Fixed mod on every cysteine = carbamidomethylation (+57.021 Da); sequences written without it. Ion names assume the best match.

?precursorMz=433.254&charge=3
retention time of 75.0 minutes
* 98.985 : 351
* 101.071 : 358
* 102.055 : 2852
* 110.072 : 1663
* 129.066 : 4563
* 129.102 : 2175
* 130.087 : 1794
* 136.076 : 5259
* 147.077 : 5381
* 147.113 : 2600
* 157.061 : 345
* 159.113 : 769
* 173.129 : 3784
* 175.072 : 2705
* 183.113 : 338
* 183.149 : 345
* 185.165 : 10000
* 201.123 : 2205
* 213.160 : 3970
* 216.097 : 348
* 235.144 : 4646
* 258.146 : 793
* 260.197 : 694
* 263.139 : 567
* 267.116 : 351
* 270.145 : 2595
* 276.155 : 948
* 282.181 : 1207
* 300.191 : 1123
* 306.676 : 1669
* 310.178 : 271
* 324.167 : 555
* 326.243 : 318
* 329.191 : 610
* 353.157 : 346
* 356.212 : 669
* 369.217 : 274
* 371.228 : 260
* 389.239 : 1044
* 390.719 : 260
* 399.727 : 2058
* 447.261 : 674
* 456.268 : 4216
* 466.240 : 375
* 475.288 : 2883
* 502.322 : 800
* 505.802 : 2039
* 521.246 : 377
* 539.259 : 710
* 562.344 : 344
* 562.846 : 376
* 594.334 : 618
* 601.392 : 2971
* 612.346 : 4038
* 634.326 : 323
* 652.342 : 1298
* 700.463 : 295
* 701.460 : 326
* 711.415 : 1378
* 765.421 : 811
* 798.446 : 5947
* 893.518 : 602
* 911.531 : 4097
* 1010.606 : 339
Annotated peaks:
- 147.113: y1 +K
- 260.197: y2 +I
- 475.288: y4 +SQ
- 612.346: y5 +H
- 306.676: y5²⁺
- 711.415: y6 +V
- 356.212: y6²⁺
- 798.446: y7 +S
- 399.727: y7²⁺
- 911.531: y8 +L
- 456.268: y8²⁺
- 1010.606: y9 +V
- 505.802: y9²⁺
- 562.344: y10²⁺ +L
- 175.072: b2 +SS
- 129.102: y1-H2O
- 130.087: y1-NH3
- 371.228: y3-NH3
- 594.334: y5-H2O
- 390.719: y7-H2O²⁺
- 893.518: y8-H2O
- 447.261: y8-H2O²⁺
- 157.061: b2-H2O
- 270.145: b3-H2O
- 369.217: b4-H2O
- 147.077: a2
- 173.129: internal-SL-CO
- 183.113: internal-SL-H2O
- 185.165: internal-LV-CO
- 201.123: internal-SL
- 213.160: internal-LV
- 216.097: internal-SQ
- 282.181: internal-SLV-H2O
- 300.191: internal-SLV
- 324.167: internal-SVH
- 326.243: internal-LVL
- 353.157: internal-HSQ
- 466.240: internal-HSQI
- 101.071: immonium Q
- 110.072: immonium H
- 562.846: y10²⁺+i
Candidates:
#1 SSLVLSVHSQIK (high, 99%)
Modifications: none; Chemical formula: C57H100N16O18; Intensity explained: 71%; Cleavages seen: 9 of 11; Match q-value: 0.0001; Measured neutral mass: 1296.740 Da
Probable second peptide in the scan: YVVLIEK, 2+, precursor 432.27. Ions: b2 263.139, y2 276.155, y3 389.239, y4 502.322, y5 601.392, y6 700.463

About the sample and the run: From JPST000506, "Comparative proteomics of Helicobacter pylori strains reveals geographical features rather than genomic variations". Sample conditions: organism: Helicobacter pylori. Proteolysis: trypsin.